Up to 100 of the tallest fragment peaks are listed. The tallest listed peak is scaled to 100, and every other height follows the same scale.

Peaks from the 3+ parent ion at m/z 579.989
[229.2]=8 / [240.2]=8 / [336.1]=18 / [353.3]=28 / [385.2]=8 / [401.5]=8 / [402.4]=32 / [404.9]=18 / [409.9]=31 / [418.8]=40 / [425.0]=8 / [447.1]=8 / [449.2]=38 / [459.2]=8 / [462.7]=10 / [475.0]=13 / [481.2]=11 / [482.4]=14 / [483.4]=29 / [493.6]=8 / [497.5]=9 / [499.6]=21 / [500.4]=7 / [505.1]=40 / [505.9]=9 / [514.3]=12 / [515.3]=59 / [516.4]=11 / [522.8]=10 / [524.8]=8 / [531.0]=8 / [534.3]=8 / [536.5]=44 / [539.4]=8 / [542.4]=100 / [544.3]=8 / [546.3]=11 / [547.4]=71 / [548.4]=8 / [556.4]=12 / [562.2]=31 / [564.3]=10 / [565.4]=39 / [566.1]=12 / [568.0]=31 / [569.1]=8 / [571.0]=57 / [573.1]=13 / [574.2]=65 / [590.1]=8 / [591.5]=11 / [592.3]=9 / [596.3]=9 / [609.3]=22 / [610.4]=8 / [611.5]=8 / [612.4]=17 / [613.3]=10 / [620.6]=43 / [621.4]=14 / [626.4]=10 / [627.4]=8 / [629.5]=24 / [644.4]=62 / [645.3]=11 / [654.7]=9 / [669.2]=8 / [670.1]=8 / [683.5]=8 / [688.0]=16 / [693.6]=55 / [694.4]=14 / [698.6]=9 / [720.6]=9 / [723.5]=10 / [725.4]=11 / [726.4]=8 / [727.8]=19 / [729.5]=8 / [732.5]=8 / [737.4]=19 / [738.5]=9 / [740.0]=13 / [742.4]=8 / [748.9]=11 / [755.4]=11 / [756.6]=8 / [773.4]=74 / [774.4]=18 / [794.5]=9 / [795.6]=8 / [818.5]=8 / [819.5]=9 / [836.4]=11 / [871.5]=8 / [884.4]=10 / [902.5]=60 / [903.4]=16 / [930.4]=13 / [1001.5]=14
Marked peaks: 773.4 = y6, 574.2 = parent-H2O(3+), 644.4 = y5, 902.5 = y7, 515.3 = y4, 693.6 = y11(2+), 536.5 = b13(3+), 418.8 = b7(2+), 565.4 = y9(2+), 402.4 = y3, 409.9 = b7-H2O(2+), 483.4 = b8(2+), 353.3 = b3, 629.5 = y10(2+), 609.3 = b5, 737.4 = b6, 336.1 = b3-NH3, 774.4 = y6 M+1, 612.4 = b10(2+), 903.4 = y7 M+1, 1001.5 = y8, 516.4 = y4 M+1, 836.4 = b7, 755.4 = y6-H2O, 645.3 = y5 M+1, 481.2 = b4, 626.4 = y5-H2O, 738.5 = b6 M+1, 818.5 = b7-H2O, 610.4 = b5 M+1, 385.2 = y3-NH3
Proposed peptides:
#1 (pyro)-QLQKQKVEEELNRL | confident, 99%
Mods: cyclisation to pyroglutamate on the N-terminus; Chemical formula: C75H128N22O25; Theoretical neutral mass: 1736.9421 Da; Explained intensity: 46%; Source protein: Desmoplakin (DSP, P15924); Location: 1567-1580; Precursor neutral mass: 1736.945 Da; Stretches of unproven order: Q1-Q3, N12-R13

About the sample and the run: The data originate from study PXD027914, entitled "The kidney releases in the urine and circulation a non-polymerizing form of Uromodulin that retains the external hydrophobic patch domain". The sample originates from Homo sapiens. Sample details: method: Orbitrap Fusion Lumos, chymotrypsin digest, CID. Digestion was done with chymotrypsin. Fragmented using CID. Low-resolution MS/MS; allow 0.5 m/z on fragment masses.